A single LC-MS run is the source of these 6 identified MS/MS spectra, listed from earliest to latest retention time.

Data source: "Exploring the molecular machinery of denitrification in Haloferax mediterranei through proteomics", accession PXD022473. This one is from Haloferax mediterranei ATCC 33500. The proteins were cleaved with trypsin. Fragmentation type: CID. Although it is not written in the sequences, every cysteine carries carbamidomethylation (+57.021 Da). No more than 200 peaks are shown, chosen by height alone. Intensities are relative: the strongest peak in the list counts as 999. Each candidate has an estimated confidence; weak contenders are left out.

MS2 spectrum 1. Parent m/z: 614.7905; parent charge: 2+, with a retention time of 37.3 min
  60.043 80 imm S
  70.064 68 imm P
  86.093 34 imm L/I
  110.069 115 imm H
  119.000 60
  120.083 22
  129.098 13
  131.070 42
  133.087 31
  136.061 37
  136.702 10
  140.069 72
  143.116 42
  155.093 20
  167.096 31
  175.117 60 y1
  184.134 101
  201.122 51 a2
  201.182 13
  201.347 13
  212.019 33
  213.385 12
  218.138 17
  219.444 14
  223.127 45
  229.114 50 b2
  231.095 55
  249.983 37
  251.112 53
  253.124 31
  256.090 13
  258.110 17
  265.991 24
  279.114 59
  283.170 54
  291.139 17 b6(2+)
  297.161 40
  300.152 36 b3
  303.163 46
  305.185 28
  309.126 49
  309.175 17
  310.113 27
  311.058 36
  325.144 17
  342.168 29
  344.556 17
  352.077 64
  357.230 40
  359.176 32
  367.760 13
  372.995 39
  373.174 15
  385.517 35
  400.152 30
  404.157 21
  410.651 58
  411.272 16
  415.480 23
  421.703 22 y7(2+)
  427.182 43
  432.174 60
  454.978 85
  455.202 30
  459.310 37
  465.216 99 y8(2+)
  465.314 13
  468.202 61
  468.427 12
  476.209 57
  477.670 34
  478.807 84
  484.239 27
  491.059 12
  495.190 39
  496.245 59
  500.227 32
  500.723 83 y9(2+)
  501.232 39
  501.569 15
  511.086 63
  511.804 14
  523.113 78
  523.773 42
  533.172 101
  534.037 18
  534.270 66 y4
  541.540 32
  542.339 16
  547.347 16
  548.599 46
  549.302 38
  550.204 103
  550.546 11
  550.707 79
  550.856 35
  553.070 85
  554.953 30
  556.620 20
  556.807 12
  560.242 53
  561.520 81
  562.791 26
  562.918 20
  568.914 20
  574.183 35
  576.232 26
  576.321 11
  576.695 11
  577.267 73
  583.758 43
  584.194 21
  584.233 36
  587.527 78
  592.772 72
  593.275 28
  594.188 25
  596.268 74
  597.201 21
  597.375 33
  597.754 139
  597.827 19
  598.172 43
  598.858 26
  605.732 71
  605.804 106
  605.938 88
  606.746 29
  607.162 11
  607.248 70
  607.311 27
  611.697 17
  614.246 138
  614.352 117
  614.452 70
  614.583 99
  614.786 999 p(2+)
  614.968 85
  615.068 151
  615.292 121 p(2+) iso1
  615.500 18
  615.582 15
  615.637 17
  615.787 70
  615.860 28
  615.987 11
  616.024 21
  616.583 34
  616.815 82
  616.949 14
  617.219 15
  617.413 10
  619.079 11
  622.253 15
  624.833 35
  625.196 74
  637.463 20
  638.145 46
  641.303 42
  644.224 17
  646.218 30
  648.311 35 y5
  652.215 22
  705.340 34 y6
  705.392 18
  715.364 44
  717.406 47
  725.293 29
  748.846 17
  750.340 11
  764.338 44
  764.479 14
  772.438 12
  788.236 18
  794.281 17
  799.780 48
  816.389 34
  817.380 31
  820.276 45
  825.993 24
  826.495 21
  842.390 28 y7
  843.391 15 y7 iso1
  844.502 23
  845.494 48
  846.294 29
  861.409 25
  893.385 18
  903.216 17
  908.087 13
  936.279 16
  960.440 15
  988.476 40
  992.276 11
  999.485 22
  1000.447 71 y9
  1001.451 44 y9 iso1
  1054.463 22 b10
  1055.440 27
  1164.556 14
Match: DIASHGNPFDR
P(correct): 90%

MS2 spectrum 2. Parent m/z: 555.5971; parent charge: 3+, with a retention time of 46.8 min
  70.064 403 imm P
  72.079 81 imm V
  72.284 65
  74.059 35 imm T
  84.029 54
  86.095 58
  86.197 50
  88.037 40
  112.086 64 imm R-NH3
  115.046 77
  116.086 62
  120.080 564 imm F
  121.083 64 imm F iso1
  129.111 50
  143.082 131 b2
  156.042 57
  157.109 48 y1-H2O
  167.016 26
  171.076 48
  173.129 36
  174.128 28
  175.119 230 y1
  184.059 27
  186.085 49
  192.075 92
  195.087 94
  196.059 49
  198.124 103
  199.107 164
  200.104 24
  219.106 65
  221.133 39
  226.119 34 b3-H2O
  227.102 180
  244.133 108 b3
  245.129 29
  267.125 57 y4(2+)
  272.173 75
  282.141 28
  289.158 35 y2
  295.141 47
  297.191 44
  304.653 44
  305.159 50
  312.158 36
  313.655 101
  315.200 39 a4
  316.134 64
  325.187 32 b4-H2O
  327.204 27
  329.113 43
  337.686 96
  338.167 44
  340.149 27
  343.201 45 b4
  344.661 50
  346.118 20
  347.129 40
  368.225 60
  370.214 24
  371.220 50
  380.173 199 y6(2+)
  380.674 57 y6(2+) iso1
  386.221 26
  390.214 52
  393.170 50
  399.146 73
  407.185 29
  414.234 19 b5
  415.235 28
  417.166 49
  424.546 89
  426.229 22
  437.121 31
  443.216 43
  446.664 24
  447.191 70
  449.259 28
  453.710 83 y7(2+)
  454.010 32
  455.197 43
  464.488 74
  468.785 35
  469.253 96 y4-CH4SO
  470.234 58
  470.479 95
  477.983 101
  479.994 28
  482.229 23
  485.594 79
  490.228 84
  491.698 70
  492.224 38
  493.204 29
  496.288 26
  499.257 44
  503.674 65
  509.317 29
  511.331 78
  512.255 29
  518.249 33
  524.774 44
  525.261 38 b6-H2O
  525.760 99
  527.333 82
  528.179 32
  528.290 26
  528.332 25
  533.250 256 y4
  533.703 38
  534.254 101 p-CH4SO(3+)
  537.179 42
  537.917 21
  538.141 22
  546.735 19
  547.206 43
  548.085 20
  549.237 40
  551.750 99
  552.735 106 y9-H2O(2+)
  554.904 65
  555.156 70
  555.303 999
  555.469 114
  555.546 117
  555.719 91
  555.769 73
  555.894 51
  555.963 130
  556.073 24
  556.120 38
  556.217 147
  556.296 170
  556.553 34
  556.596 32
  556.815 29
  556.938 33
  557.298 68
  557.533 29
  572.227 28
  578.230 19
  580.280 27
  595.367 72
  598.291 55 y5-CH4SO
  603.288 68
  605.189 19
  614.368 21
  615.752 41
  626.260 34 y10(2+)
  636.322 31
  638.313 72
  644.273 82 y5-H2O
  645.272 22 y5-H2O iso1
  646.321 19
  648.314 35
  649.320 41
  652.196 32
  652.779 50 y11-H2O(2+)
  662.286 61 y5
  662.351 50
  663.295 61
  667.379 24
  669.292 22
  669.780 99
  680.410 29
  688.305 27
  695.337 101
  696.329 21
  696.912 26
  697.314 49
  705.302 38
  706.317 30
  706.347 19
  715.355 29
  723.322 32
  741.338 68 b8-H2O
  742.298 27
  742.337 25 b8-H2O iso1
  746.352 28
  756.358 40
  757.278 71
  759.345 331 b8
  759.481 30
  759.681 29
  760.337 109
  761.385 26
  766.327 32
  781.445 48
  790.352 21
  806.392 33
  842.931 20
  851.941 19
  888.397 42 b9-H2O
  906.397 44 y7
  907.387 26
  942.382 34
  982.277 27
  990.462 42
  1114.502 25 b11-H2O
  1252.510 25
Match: AATVAETDFPEPM[+15.9949]NR
P(correct): 90%

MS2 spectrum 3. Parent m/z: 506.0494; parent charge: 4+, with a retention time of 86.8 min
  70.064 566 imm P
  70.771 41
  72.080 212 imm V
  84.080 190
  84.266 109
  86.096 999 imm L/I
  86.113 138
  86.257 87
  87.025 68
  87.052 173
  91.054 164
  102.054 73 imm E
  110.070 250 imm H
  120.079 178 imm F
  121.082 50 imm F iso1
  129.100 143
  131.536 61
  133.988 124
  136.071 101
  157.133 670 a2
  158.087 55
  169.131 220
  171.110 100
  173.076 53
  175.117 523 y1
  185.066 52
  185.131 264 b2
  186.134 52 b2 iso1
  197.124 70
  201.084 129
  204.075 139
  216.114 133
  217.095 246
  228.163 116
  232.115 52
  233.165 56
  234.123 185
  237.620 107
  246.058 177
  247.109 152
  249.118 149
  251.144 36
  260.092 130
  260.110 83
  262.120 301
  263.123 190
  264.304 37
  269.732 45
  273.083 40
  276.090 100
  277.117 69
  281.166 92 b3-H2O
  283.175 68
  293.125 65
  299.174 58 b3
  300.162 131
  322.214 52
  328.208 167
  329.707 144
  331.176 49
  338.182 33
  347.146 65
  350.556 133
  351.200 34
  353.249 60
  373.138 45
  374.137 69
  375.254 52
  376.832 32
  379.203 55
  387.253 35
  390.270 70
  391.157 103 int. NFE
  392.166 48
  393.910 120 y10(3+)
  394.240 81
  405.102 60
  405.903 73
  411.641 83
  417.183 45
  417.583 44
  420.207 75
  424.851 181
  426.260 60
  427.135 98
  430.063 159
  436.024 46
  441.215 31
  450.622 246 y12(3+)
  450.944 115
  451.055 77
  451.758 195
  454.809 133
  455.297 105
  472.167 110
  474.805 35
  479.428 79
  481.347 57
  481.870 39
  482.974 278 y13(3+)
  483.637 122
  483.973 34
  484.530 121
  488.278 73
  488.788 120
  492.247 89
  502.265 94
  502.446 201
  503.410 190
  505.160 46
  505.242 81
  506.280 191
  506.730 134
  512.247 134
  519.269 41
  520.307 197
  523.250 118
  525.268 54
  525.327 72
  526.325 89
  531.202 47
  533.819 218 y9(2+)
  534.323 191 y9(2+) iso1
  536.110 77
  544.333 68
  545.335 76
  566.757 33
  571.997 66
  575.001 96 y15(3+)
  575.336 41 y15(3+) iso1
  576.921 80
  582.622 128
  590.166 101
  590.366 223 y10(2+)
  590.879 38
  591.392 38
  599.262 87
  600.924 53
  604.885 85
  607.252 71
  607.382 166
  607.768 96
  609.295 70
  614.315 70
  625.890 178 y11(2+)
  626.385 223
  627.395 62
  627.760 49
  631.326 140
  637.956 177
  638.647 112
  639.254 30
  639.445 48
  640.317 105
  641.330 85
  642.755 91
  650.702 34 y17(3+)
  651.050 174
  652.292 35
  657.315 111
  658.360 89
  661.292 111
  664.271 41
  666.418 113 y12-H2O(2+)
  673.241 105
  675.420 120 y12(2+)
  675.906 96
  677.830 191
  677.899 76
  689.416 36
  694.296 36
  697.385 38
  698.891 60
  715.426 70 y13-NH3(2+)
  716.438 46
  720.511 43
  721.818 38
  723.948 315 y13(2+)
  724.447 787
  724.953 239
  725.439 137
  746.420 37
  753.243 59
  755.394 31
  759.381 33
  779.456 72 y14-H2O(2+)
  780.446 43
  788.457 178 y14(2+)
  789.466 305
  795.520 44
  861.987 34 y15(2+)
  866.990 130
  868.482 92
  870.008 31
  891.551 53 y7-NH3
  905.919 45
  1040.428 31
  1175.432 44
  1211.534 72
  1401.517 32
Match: ALNFEPVALGTHLTILRR
P(correct): 99%

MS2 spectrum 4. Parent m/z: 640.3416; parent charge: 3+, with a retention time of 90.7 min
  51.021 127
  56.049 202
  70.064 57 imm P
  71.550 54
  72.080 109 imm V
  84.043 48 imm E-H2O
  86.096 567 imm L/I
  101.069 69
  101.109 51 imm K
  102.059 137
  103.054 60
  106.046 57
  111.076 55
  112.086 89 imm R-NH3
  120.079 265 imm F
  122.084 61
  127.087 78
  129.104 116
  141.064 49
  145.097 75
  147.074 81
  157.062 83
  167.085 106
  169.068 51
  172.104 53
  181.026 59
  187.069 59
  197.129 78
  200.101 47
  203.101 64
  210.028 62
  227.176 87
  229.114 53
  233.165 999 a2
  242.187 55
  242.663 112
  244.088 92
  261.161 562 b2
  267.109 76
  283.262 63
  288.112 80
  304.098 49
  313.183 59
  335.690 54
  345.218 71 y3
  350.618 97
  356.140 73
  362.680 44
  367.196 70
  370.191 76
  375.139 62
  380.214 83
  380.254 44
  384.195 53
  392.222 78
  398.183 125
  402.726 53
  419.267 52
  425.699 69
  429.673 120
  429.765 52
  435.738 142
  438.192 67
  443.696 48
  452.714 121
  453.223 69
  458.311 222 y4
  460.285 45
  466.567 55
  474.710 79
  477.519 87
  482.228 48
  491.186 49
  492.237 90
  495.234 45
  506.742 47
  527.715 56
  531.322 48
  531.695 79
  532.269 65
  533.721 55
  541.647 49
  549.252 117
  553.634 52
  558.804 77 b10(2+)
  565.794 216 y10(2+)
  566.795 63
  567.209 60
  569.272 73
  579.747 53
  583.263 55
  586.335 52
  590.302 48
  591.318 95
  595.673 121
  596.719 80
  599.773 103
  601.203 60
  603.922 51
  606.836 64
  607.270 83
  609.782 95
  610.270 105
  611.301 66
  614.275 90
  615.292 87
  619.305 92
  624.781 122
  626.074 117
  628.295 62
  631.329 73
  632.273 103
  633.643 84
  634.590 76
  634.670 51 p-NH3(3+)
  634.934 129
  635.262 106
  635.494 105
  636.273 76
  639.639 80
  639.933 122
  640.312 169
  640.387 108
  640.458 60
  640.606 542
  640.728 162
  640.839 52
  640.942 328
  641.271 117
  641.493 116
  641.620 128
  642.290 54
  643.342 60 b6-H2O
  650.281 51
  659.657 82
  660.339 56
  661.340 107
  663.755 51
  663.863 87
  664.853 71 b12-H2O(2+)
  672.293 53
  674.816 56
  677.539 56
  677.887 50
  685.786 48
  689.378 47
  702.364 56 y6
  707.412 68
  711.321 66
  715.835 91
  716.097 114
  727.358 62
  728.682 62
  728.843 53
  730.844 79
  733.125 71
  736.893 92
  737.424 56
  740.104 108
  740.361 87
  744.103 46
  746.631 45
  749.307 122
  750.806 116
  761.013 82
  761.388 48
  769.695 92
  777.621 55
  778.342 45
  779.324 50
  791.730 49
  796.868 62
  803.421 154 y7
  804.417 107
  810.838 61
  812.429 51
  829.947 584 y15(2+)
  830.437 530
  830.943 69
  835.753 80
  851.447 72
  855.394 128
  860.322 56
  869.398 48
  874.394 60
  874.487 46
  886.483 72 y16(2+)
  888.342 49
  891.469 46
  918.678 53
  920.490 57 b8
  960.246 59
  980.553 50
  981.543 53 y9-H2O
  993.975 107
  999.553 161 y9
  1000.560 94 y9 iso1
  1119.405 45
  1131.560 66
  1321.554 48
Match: FLGETLKMPVTEDLLGR
P(correct): 90%

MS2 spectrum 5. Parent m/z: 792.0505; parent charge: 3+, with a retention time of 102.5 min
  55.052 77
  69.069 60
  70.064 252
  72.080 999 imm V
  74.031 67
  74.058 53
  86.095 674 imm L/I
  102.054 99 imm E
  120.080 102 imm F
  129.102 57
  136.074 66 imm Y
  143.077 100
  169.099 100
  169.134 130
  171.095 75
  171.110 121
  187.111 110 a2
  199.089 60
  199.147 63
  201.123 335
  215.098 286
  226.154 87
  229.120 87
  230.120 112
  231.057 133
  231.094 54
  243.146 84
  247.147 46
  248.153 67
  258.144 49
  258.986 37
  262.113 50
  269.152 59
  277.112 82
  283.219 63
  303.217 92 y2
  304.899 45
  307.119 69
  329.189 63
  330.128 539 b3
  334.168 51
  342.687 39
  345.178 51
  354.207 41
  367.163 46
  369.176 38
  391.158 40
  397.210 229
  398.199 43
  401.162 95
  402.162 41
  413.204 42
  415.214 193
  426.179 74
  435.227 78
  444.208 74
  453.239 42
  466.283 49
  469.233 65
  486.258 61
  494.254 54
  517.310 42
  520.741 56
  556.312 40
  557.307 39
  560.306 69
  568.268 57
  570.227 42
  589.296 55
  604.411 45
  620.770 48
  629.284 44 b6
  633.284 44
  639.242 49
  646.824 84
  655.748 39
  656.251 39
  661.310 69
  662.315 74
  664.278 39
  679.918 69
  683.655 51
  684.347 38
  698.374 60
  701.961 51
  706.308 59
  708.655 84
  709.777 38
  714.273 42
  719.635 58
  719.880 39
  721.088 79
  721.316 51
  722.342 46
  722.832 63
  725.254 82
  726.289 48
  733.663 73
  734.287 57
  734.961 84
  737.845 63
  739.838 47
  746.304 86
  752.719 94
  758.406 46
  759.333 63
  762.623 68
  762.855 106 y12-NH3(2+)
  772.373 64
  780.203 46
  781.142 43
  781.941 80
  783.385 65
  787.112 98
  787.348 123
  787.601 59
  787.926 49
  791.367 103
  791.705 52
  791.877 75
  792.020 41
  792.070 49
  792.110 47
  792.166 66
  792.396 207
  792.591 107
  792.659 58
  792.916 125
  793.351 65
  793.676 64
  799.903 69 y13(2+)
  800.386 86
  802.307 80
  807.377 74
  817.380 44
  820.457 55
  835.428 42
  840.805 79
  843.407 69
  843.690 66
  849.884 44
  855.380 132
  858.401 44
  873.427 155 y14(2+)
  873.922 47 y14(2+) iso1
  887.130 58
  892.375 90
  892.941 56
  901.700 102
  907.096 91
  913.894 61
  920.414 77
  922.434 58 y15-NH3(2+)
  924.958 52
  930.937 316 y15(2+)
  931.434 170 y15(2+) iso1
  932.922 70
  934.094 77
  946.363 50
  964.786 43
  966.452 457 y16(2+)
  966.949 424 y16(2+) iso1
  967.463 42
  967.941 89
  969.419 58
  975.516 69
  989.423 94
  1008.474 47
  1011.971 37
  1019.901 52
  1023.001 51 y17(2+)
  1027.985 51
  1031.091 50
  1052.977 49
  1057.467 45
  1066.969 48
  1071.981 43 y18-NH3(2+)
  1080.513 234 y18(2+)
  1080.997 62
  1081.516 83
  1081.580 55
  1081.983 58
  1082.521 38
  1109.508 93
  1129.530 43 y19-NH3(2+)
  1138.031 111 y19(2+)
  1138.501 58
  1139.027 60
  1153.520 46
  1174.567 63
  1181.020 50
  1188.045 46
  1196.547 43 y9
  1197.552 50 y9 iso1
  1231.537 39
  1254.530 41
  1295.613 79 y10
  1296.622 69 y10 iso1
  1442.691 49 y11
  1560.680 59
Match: VDDIADFGVFVDLEEYEDKR
P(correct): 90%

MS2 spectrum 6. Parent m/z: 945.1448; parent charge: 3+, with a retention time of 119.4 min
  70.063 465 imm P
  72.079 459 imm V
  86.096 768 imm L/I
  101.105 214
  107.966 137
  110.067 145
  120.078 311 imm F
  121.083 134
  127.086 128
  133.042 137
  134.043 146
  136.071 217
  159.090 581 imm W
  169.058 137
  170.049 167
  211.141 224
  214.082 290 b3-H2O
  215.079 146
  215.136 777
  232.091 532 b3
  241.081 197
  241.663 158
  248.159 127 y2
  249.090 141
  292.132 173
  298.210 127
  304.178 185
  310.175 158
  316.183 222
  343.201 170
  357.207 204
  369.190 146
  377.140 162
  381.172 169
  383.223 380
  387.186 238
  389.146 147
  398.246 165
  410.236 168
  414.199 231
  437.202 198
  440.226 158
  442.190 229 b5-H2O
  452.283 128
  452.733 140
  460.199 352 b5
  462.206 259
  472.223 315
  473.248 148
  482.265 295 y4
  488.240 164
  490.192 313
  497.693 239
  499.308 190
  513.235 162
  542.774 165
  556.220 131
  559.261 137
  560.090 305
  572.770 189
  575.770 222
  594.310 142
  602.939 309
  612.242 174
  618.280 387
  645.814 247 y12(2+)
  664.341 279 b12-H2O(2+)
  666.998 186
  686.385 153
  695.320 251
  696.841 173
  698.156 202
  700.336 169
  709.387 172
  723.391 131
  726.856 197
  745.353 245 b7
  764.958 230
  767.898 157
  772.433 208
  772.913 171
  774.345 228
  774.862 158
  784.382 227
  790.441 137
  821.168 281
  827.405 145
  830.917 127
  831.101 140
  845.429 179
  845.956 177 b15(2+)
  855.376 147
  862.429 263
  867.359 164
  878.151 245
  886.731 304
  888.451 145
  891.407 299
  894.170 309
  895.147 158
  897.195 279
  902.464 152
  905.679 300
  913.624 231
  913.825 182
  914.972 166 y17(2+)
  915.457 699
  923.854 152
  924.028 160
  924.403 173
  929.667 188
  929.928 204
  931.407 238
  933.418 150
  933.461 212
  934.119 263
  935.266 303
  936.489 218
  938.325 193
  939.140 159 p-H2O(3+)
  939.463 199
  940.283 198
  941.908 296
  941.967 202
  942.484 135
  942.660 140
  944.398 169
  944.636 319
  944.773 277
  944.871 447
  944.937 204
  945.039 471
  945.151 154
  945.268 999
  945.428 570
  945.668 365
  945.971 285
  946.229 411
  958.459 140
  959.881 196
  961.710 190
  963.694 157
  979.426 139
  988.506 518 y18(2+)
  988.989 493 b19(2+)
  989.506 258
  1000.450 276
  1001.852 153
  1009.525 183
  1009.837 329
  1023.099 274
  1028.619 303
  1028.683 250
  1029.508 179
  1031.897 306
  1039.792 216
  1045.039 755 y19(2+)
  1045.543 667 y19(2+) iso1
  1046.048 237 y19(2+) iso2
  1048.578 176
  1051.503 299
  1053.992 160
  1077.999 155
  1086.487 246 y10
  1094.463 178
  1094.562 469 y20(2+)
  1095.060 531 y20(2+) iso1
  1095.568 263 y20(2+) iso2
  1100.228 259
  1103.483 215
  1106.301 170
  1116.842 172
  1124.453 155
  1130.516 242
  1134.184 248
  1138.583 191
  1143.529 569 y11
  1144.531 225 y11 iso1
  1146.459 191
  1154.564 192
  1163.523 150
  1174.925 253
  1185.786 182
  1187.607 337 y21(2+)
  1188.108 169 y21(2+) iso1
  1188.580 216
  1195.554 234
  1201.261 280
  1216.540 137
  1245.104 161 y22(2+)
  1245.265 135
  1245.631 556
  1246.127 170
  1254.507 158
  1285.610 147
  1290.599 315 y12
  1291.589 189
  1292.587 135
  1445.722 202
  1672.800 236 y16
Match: SSGLDWVIFRPSVVFGDGGEFVSFTK
P(correct): 90%